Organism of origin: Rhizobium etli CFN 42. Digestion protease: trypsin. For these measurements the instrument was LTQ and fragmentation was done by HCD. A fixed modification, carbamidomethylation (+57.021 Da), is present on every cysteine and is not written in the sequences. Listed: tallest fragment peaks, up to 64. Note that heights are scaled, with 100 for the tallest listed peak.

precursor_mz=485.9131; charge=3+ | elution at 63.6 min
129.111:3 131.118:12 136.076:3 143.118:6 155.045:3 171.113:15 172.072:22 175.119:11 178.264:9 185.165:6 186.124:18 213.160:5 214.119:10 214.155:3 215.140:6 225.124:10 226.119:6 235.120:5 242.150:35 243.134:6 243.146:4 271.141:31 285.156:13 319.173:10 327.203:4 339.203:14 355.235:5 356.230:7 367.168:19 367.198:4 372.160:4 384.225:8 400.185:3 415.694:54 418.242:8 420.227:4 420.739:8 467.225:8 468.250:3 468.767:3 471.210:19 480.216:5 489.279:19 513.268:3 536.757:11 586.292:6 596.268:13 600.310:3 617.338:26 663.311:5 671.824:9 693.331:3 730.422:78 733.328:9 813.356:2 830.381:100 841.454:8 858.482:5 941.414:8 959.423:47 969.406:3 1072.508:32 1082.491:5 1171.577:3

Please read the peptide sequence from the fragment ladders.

Precursor (3+) at m/z 485.9131: neutral mass 1454.717 Da.

In the y series, reading runs from the C-terminus and begins at water plus a proton (19.018):
y1 175.119: +156.101 = R
y3 467.225: +292.106 = a gap that may be E + Y (this step gives no order)
y4 596.268: +129.043 = E
y5 733.328: +137.060 = H
y6 830.381: +97.053 = P
y7 959.423: +129.042 = E
y8 1072.508: +113.085 = L/I
y9 1171.577: +99.069 = V
Mass difference, last y ion to MH+: 284.15 = a gap that may be Q + R (this step gives no order)

The b ladder begins at 1.007 (a proton) and is read from the N-terminus:
b2 171.113: +170.106 = a gap that may be A + V, or G + L/I (this step gives no order)
b3 285.156: +114.043 = N
b4 384.225: +99.069 = V

What the steps support is {170.106}NVLEPHE{292.106}R; they leave the rest open. Read L as L or I.

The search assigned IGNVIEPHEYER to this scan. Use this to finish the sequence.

170.106: IG, 170.106 by calculation
292.106: YE, 292.106 by calculation
The peptide's calculated mass is 1454.715 Da.

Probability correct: 99%
Identified fragments: 175.119 = y(1), 467.225 = y(3), 596.268 = y(4), 733.328 = y(5), 367.168 = y(5)++, 830.381 = y(6), 415.694 = y(6)++, 959.423 = y(7), 480.216 = y(7)++, 1072.508 = y(8), 536.757 = y(8)++, 1171.577 = y(9), 586.292 = y(9)++, 671.824 = y(11)++, 171.113 = b(2), 285.156 = b(3), 384.225 = b(4), 813.356 = y(6)-NH3, 941.414 = y(7)-H2O, 471.210 = y(7)-H2O++, 663.311 = y(11)-NH3++, 367.198 = b(4)-NH3, 143.118 = a(2), 356.230 = a(4), 172.072 = internal GN, 185.165 = internal VI-CO, 186.124 = internal NV-CO, 213.160 = internal VI, 214.119 = internal NV, 215.140 = internal IE-CO, 225.124 = internal IE-H2O, 235.120 = internal PH, 243.134 = internal IE, 271.141 = internal GNV, 327.203 = internal NVI, 136.076 = imm(Y)
Likely also present: LQLQAVGSR, charge 2, m/z 486.29; its peaks: 242.150 = b(2), 319.173 = y(3), 355.235 = b(3), 418.242 = y(4), 489.279 = y(5), 617.338 = y(6), 730.422 = y(7), 858.482 = y(8)